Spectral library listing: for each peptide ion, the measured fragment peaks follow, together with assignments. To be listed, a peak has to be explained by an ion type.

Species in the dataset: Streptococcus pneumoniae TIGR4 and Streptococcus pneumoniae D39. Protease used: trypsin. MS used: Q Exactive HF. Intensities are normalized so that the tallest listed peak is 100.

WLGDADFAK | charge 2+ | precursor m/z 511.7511
84.081 14 Imm-K-NH3
86.097 24 Imm-L/I
120.081 19 Imm-F
129.102 26 y1-H2O
147.113 22 y1
159.092 100 Imm-W
218.149 29 y2
244.094 10 int GDA
272.176 75 a2
365.220 42 y3
480.244 10 y4
551.277 25 y5
723.324 41 y7
836.405 12 y8
Certainty: almost certain, 99%

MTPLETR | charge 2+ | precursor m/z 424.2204
70.066 100 Imm-P
74.061 14 Imm-T
86.097 63 Imm-L/I
104.053 17 Imm-M
158.093 15 y1-NH3
175.119 88 y1
205.099 48 a2
233.094 16 b2
276.166 80 y2
308.177 81 y5^2+
405.208 47 y3
518.294 35 y4
615.342 48 y5
Certainty: almost certain, 99%

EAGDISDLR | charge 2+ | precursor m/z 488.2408
84.045 6 Imm-E-H2O
86.097 36 Imm-L/I
102.055 7 a1
158.092 3 y1-NH3
175.119 16 y1
183.077 25 b2-H2O
229.117 2 int DI
244.090 3 int AGD
271.176 5 y2-NH3
288.203 100 y2
355.123 19 b4-H2O
386.201 2 y3-NH3
403.233 9 y3
473.236 2 y4-NH3
603.346 17 y5
718.368 3 y6
775.392 10 y7
Certainty: almost certain, 99%

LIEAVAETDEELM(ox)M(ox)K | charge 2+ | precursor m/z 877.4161
173.092 9 int EA-CO
183.077 7 int EA-H2O
199.180 100 a2
201.087 34 int EA
227.176 62 b2
243.133 17 int IE
294.146 14 y2
314.172 32 int IEA
356.218 41 b3
371.192 7 int EAVA
377.184 25 y3-CH4SO
413.241 15 int IEAV
427.255 33 b4
441.184 18 y3
490.269 18 y4-CH4SO
554.265 11 y4
619.313 7 y5-CH4SO
683.307 8 y5
748.350 10 y6-CH4SO
863.384 11 y7-CH4SO
1028.442 10 y8
1093.471 14 y9-CH4SO
1157.478 8 y9
1164.511 37 y10-CH4SO
1228.512 16 y10
1263.585 11 y11-CH4SO
Certainty: almost certain, 99%